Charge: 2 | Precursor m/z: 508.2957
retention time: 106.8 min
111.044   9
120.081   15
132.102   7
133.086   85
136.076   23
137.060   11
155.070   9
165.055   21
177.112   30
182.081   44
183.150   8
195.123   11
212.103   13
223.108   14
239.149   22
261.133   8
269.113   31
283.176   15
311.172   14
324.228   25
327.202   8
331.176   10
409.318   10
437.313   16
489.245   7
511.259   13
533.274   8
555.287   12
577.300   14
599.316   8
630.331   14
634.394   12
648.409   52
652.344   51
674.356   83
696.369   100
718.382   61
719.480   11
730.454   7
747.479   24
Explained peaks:
182.08,y1 +Y
269.11,y2 +S
324.23,b3 +LPL
437.31,b4 +L
648.41,b6 +PN
747.48,b7 +V
674.36,y6-H2O
730.45,b7-NH3
183.15,a2
409.32,a4
719.48,a7
311.17,PNV internal
634.39,PLLPNV internal
136.08,immonium Y
Call: LPLLPNVSY
Posterior probability: 0.99
Modifications: none
Molecular formula: C49H78N10O13
Theoretical neutral mass: 1014.5750 Da
Mass error: +1.8 ppm
Cleavages seen: 5 of 8
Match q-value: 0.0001
Protein: Phosphatidate phosphatase LPIN1 (LPIN1, Q14693)
Location: 616-624
Organism: Homo sapiens
Precursor neutral mass: 1014.577 Da
Residues whose order the peaks leave open: L1-L3, P5-N6

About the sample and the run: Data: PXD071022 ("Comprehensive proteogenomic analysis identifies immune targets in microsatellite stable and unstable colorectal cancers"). This sample is of Homo sapiens origin. Sample details: material: primary tumor tissue (sigmoid colon); clinical group: colon adenocarcinoma; extract: HLA class I peptides (W6/32 immunoprecipitation). The workflow contained no protease digestion step. The mass spectrometer used for acquisition was Orbitrap Ascend.